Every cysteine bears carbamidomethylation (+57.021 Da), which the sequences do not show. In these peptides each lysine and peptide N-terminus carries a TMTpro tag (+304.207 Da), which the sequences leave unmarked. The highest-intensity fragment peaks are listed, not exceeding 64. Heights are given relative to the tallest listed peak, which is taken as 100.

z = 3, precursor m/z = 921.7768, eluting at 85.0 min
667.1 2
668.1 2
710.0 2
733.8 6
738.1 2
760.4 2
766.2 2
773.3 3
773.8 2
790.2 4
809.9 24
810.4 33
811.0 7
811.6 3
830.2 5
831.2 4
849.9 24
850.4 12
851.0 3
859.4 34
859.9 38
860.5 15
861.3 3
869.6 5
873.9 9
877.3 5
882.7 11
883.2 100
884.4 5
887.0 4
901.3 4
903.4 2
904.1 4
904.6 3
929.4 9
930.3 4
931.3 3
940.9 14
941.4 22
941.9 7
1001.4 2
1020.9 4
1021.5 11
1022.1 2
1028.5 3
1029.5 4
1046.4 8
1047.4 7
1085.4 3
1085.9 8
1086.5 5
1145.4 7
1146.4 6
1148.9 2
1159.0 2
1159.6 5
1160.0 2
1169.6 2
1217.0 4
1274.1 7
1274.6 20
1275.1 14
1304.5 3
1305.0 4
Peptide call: YKAGDDCTVVYCEFDDVV
P(correct): 0.99
Modifications: only the fixed ones | Chemical formula: C109[13C]14H185N23[15N]4O40S2 | Precursor error: +0.8 ppm | Intensity explained: 48% | Protein match: Uncharacterized protein (KY5_0694c, A0A291Q287) | Species: Streptomyces formicae | Precursor neutral mass: 2762.309 Da | Residues whose order the peaks leave open: Y1-V9, E13-D16
Identified fragments: 810.4 = b9^2+ | 850.4 = b10-H2O^2+ | 859.9 = b10^2+ | 882.7 = b2-H2O | 883.2 = y7 | 884.4 = y7 isotope | 941.4 = b11^2+ | 1021.5 = b12^2+ | 1046.4 = y8 | 1145.4 = y9 | 1146.4 = y9 isotope | 1274.6 = b16^2+

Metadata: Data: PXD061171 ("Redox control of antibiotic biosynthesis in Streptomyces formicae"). Source species: Streptomyces formicae. Sample conditions: material: whole-cell biomass; medium: SFM agar; time: 5 days growth. Protease used: trypsin. Instrument = Orbitrap Eclipse; fragmentation = CID. MS2 resolution: low (0.5 m/z tolerance).